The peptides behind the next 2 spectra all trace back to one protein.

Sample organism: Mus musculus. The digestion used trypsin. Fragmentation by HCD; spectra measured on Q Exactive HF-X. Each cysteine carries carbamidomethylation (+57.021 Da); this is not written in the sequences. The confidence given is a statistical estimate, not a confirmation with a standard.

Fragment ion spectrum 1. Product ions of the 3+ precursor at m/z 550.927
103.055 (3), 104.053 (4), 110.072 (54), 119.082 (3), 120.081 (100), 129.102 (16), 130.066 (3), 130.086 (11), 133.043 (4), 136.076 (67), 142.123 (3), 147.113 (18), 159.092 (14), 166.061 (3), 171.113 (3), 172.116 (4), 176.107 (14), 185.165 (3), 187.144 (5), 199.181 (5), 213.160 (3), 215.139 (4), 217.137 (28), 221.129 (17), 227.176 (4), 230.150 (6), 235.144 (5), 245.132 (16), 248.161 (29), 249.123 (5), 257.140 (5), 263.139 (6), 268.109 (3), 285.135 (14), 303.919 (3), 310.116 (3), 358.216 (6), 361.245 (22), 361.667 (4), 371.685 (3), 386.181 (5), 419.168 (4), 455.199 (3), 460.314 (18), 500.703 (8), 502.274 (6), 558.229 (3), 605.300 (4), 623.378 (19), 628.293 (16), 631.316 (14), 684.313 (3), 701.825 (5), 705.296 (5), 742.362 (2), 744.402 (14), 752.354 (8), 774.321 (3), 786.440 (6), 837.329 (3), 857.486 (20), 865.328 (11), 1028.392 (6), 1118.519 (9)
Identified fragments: y1 +K at 147.113, y2 +T at 248.161, y3 +L at 361.245, y4 +V at 460.314, y5 +Y at 623.378, y6 +Y at 786.440, y9 +GDC at 1118.519, y10^2 +H at 628.293, y11^2 +F at 701.825, y12^2 +T at 752.354, b2 +FT at 249.123, b6 at 705.296, b7 +C at 865.328, b8 +Y at 1028.392, y1-H2O at 129.102, y1-NH3 at 130.086, y2-H2O at 230.150, a2 at 221.129, a7 at 837.329, internal VL-CO at 185.165, internal LT-CO at 187.144, internal VL at 213.160, internal LT at 215.139, internal YV-CO at 235.144, internal FH-CO at 257.140, internal YV at 263.139, internal FH at 285.135, internal HGD at 310.116, internal TFH at 386.181, immonium H at 110.072, immonium F at 120.081, immonium C(cam) at 133.043, immonium Y at 136.076
Call: FTFHGDCYYVLTK
Reliability: 0.99
Other possibilities: none
Another precursor seems to contribute: MILLEVNNR, charge 2, m/z 551.31; its peaks: b2 at 245.132, b3 at 358.216, y4 at 502.274, y5 at 631.316, y6 at 744.402, y7 at 857.486

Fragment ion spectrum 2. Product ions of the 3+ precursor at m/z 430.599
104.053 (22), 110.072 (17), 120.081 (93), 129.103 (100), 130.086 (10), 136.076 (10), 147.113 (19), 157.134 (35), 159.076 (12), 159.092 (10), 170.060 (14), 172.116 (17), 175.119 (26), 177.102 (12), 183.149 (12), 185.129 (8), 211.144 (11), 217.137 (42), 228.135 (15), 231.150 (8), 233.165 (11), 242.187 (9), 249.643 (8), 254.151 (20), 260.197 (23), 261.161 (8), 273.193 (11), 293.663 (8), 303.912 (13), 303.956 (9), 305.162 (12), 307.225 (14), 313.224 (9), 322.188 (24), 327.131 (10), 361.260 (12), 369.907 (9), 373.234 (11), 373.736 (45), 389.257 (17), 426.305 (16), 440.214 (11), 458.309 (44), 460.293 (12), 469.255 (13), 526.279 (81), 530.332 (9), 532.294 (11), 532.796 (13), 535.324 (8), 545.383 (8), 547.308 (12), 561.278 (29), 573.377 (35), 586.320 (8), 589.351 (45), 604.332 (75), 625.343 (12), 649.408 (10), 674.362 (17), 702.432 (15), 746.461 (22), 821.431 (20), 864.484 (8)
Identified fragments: y1 +K at 147.113, y2 +L at 260.197, y5 +GTE at 547.308, y6 +G at 604.332, y8 +FI at 864.484, b2 +AI at 185.129, b3 +K at 313.224, b4 +I at 426.305, b5 +F at 573.377, y1-H2O at 129.103, y1-NH3 at 130.086, y2-H2O at 242.187, y6-H2O at 586.320, y6-H2O^2 at 293.663, a2 at 157.134, a5 at 545.383, internal IGG at 228.135, immonium F at 120.081
Call: AIKIFIGGTELK
Reliability: 0.99
Other possibilities: none
Another precursor seems to contribute: KFISDKDASVVGFFR, charge 4, m/z 429.73; its peaks: y1 at 175.119, y2 at 322.188, b3 at 389.257, y3 at 469.255, y4 at 526.279, y5 at 625.343

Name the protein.
Mucin-2 (Muc2, Q80Z19).